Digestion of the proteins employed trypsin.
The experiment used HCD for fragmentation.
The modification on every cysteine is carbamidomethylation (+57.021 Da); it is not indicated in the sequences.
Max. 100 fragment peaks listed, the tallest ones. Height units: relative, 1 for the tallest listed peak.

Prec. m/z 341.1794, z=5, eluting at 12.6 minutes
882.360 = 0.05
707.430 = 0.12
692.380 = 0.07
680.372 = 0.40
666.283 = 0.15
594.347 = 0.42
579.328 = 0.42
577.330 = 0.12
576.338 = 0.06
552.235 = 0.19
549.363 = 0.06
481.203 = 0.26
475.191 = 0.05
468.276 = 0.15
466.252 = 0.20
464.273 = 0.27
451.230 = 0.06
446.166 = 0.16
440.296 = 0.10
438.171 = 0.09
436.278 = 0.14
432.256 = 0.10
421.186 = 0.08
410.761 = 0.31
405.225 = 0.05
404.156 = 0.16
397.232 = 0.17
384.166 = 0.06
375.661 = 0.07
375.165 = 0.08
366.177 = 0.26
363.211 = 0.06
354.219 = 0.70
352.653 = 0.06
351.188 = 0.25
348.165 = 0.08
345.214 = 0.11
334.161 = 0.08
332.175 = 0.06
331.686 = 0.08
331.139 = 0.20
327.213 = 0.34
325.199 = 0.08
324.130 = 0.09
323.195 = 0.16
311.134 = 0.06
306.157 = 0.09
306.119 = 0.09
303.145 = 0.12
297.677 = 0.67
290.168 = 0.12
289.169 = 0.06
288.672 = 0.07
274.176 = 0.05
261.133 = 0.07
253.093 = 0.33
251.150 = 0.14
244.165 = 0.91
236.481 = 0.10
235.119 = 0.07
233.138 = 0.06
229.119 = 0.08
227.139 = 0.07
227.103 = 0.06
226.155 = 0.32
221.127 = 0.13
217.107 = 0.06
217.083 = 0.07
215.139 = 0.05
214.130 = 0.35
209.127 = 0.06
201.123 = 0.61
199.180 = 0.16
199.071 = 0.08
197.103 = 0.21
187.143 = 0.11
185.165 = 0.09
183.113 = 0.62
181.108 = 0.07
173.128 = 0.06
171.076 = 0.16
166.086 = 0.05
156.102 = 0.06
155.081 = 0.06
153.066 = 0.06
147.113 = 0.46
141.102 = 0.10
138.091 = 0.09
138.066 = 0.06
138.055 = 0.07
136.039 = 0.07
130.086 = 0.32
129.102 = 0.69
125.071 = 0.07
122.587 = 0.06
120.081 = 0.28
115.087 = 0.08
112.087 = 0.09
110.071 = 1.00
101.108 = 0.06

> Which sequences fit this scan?
DLHDANTDLIGRHPK (prob. 99%)

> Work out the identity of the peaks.
  101.108 imm(K)
  110.071 imm(H)
  112.087 imm(R-NH3)
  122.587 y2^2
  129.102 y1-H2O
  130.086 y1-NH3
  147.113 y1
  199.071 int(TD-H2O)
  201.123 a2
  214.130 int(GR)
  217.083 int(TD)
  226.155 y2-H2O
  227.139 y2-NH3
  229.119 b2
  235.119 int(HP)
  236.481 y6^3
  244.165 y2
  251.150 int(LH)
  253.093 int(HD)
  274.176 y7^3
  297.677 y5^2
  324.130 int(HDA)
  327.213 int(IGR)
  348.165 b3-H2O
  351.188 int(GRH)
  354.219 y6^2
  363.211 y3-H2O
  366.177 b3
  375.165 b7-H2O^2
  384.166 b7^2
  410.761 y7^2
  438.171 int(HDAN)
  440.296 int(LIGR)
  464.273 int(IGRH)
  468.276 y8^2
  481.203 b4
  552.235 b5
  594.347 y5
  666.283 b6
  707.430 y6
  882.360 b8

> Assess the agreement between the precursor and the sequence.
Referenced to the computed m/z of 341.1792, the error is +0.7 ppm.